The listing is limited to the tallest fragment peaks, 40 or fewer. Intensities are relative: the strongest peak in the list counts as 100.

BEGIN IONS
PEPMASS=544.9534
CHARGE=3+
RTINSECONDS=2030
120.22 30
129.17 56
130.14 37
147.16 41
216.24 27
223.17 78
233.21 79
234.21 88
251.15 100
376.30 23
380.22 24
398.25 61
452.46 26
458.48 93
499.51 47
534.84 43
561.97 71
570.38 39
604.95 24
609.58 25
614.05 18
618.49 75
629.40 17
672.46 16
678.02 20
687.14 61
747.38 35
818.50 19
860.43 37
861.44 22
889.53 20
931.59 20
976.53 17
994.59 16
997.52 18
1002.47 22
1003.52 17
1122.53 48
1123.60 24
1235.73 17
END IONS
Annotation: y1 +K (147.16), y2 +S (234.21), y4 +AA (376.30), y10 (1122.53), y10^2+ (561.97), y11 +L (1235.73), y11^2+ (618.49), y12^2+ +H (687.14), y12^3+ (458.48), b3 +FIH (398.25), b7 (931.59), b10^2+ +PND (629.40), y1-18 (129.17), y2-18 (216.24), y11-18^2+ (609.58), y12-18^2+ (678.02), b3-18 (380.22), a2 (233.21), immonium F (120.22), y10 M+1 (1123.60)
Proposed peptide: FIHLTYRPNDAASK
Estimated probability: 99%
Monoisotopic mass: 1631.8420 Da; Precursor error: -2.2 ppm; Bond coverage: 7 of 13; Measured neutral mass: 1631.838 Da

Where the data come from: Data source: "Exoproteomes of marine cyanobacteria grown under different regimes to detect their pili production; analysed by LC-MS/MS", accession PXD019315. Source species: Synechococcus sp. Recorded for this sample: strain: WH7803; genotype: wild type; medium: ASW medium. The peptides come from proteins digested with trypsin. Fragmentation: HCD; instrument: Orbitrap Fusion. Fragment tolerance: 0.5 m/z.